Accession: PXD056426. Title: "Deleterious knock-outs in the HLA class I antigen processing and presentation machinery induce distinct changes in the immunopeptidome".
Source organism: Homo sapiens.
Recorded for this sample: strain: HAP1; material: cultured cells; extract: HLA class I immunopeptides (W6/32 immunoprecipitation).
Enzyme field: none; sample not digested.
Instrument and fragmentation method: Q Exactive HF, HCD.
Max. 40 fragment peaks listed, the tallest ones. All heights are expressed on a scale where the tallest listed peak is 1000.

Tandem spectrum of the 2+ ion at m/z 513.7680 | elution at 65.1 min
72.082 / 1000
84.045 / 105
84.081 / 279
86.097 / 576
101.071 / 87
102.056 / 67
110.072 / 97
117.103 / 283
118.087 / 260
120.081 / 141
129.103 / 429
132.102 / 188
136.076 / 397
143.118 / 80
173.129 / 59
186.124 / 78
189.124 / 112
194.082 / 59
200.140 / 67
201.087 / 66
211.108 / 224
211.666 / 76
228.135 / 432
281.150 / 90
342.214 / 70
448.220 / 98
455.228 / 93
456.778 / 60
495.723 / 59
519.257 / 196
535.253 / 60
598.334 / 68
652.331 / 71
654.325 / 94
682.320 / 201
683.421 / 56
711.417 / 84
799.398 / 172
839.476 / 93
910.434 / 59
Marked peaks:
- y1 +V, 118.087
- y2 +Y, 281.150
- y6, 652.331
- y7 +F, 799.398
- b2 +VQ, 228.135
- b8++, 455.228
- y8-NH3, 910.434
- b2-NH3, 211.108
- a2, 200.140
- int. GK, 186.124
- int. FGKD, 448.220
- imm V, 72.082
- imm Q-NH3, 84.045
- imm K-NH3, 84.081
- imm Q, 101.071
- imm F, 120.081
- imm Y, 136.076
Assignment: VQFGKDAYV, probability 98%
Mods: none
Calculated monoisotopic mass: 1025.5182 Da
Backbone bonds with an ion: 4 of 8
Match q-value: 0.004
Protein: MICOS complex subunit MIC27 (APOOL, Q6UXV4)
Species: Homo sapiens
Neutral mass: 1025.521 Da